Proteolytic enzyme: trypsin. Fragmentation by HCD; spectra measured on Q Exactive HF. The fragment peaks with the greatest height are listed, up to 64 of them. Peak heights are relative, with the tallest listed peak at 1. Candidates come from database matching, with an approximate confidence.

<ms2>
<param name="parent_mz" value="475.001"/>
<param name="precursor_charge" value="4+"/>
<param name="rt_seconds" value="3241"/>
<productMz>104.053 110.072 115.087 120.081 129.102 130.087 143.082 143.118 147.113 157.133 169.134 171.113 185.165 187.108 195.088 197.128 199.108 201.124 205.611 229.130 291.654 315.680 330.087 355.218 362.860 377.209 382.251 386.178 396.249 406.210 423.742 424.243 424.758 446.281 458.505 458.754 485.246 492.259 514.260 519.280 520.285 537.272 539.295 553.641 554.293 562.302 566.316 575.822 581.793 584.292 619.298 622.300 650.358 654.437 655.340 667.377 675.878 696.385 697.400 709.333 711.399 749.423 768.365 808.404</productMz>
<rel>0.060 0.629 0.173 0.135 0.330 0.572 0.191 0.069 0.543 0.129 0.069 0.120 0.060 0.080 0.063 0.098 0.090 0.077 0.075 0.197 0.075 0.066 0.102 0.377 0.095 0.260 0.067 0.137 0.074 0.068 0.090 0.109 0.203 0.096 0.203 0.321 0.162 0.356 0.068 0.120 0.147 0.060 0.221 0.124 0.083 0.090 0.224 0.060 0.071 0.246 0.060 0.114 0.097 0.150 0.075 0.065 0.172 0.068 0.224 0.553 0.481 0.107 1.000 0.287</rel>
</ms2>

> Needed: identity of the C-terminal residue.
Lysine, i.e. K.

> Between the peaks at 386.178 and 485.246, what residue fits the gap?
The two peaks differ by 99.068; this matches valine (V), residue mass 99.068.

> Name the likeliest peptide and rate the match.
GGDRVPADLRIISAHGC[+31.9898]K, good, 85%

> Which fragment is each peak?
768.37 b8, 110.07 imm. H, 130.09 y1-NH3, 147.11 y1, 711.40 b14++, 129.10 y1-H2O, 377.21 y10+++, 584.29 b17+++, 539.30 b16+++, 675.88 b13++, 485.25 b5, 520.29 b15+++, 386.18 b4, 519.28 b10++, 330.09 HGC[+31.9898] internal, 197.13 VP internal, 201.12 IS internal, 291.65 b6++, 169.13 VP-CO internal, 195.09 HG internal, 575.82 b11++

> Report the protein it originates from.
Sodium/potassium-transporting ATPase subunit alpha-3 (Atp1a3, Q6PIC6), residues 185 to 202.

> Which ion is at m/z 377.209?
The peak at m/z 377.209 is the ion y10+++, which here means the last 10 residues (LRIISAHGCK), charge 3+.

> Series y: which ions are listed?
y1 and y10.